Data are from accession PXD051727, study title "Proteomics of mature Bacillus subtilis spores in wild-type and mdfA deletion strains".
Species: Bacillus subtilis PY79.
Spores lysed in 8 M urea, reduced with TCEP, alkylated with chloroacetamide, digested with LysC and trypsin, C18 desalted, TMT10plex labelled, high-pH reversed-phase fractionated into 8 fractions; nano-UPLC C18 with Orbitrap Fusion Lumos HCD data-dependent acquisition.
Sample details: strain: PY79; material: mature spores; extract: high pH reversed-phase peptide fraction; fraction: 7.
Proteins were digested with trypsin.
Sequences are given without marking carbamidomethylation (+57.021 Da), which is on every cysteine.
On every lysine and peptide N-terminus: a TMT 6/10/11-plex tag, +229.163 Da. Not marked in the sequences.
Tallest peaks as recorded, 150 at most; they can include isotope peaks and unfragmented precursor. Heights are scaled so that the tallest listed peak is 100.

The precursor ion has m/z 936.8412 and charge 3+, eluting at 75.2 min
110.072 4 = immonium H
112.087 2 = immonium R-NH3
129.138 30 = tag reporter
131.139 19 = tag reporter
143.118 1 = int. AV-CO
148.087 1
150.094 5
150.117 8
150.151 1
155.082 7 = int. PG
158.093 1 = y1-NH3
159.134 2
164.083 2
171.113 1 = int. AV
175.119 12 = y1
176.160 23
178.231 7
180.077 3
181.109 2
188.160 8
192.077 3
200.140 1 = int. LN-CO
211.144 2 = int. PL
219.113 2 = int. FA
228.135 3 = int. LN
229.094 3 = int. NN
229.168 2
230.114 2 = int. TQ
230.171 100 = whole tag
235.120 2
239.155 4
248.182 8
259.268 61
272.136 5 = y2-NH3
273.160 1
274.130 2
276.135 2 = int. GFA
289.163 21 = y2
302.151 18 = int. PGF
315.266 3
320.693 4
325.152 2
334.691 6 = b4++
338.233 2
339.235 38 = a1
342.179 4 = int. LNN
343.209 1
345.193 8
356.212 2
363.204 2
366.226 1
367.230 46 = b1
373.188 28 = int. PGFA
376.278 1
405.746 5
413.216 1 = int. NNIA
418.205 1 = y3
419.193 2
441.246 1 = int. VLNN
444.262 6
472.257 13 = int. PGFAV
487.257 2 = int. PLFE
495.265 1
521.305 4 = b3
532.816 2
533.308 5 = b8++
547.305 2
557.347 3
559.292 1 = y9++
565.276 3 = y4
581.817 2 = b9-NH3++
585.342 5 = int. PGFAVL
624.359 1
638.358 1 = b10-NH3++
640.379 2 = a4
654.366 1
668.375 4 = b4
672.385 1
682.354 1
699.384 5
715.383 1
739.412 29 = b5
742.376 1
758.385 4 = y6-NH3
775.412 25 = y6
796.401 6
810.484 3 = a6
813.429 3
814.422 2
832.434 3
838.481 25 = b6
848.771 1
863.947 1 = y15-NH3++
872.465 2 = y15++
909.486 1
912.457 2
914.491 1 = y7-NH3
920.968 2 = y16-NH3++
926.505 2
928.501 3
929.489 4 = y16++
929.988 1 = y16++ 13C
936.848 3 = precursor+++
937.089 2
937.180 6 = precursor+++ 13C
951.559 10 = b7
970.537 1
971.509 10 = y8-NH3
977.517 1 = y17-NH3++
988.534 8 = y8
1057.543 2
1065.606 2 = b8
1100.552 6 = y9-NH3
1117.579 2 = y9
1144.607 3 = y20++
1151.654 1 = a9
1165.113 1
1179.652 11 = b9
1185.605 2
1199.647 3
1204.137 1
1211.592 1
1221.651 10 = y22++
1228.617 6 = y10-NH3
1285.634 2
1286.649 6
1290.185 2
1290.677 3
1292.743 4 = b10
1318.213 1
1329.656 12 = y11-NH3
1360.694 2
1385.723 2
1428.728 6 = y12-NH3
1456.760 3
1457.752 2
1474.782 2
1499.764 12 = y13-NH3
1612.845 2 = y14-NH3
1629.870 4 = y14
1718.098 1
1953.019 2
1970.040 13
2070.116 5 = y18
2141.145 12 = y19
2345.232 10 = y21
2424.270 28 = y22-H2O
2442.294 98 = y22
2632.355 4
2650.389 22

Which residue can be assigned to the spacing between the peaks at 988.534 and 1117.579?
That is a gap of 129.045, so it matches glutamate (E) (residue mass 129.043).

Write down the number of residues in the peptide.
The peptide has 23 residues.

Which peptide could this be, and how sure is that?
HPGFAVLNNIAVTQEGRPLFENR
Reliability: 99%